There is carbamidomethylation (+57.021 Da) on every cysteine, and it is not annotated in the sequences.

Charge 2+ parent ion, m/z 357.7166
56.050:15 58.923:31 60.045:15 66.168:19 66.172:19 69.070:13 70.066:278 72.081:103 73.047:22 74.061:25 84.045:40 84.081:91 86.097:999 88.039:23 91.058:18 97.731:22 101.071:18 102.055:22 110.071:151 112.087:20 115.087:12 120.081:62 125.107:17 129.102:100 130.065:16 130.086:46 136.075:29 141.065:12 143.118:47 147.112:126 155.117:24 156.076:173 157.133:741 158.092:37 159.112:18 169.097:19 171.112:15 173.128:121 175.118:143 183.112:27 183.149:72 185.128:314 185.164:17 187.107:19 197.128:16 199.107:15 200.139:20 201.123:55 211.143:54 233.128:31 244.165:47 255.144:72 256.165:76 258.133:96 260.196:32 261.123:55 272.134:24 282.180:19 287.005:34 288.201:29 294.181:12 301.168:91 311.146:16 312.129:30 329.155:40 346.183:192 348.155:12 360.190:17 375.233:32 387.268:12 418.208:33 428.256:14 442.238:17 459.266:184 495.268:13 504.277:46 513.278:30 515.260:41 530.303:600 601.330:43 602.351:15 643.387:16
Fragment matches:
175.118,y1
346.183,y3
459.266,y4
530.303,y5
643.387,y6
185.128,b2
256.165,b3
158.092,y1-NH3
272.134,y2-NH3
329.155,y3-NH3
442.238,y4-NH3
513.278,y5-NH3
157.133,a2
143.118,LG-CO internal
171.112,LG internal
86.097,immonium L/I
112.087,immonium R-NH3
Peptide call: ALALGNR (confidence 0.98)
Formula: C30H55N11O9
Calculated mass: 713.4184 Da
Intensity explained: 55%
Order not fixed by the main ion series: G5-N6

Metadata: Sampled organism(s): Mus musculus. Sample conditions: material: whole brain; genotype: microglia-specific Grb2 knockout (Cx3cr1-Cre Grb2 fl/fl); health: hydrocephalus. Cleavage enzyme: trypsin. Mass spectrometer Q Exactive Plus, fragmentation HCD.